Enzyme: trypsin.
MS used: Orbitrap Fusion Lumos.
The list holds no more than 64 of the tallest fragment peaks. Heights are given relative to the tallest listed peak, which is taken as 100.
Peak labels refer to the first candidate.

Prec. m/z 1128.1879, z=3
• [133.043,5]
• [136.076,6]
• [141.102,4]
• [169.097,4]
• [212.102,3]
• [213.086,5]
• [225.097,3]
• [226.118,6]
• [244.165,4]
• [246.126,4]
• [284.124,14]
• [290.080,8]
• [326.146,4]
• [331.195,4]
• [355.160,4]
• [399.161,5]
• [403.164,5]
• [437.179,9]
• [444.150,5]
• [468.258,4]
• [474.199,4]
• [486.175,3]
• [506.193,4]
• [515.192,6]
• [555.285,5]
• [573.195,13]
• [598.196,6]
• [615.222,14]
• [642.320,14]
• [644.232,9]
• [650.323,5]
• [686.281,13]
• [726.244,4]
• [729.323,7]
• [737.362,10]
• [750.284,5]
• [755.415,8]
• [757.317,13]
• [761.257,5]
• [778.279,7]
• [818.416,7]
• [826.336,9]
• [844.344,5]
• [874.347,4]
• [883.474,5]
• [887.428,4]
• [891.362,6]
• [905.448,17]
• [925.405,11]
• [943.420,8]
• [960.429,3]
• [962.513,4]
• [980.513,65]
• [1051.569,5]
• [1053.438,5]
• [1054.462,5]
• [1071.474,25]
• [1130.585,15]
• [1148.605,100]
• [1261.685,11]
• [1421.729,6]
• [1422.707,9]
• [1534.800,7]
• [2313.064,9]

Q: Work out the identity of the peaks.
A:
y2 +PK	244.165
y3 +S	331.195
y4 +H	468.258
y5 +S	555.285
y6 +S	642.320
y8 +QI	883.474
y9 +P	980.513
y11 +PA	1148.605
y12 +L	1261.685
y13 +C(cam)	1421.729
y14 +L	1534.800
b2 +AP	169.097
b3 +D	284.124
b4 +A	355.160
b5 +C(cam)	515.192
b6 +E	644.232
b7 +L	757.317
b8 +S	844.344
b9 +V	943.420
b10 +Q	1071.474
y4-17(2+)	226.118
y9-18	962.513
y11-18	1130.585
y16-17(2+)	905.448
b8-18	826.336
b9-18	925.405
b10-17	1054.462
a2	141.102
a7	729.323
PN internal	212.102
PD internal	213.086
SH internal	225.097
C(cam)E internal	290.080
PNGG internal	326.146
SSHS internal	399.161
C(cam)EL internal	403.164
AC(cam)EL internal	474.199
PNGGC(cam) internal	486.175
PDAC(cam)E internal	573.195
PNGGC(cam)E internal	615.222
PQISSH internal	650.323
PDAC(cam)EL internal	686.281
C(cam) immonium	133.043
Y immonium	136.076

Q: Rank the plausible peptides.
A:
1. APDAC(cam)ELSVQPNGGC(cam)EYLC(cam)LPAPQISSHSPK (prob. 99%)

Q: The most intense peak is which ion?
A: m/z 1148.605 represents y11, namely the last 11 residues (PAPQISSHSPK), charge 1+.

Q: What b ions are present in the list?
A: b2, b3, b4, b5, b6, b7, b8, b9 and b10.

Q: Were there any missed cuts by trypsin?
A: None present.

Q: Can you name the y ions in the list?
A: y2, y3, y4, y5, y6, y8, y9, y11, y12, y13 and y14.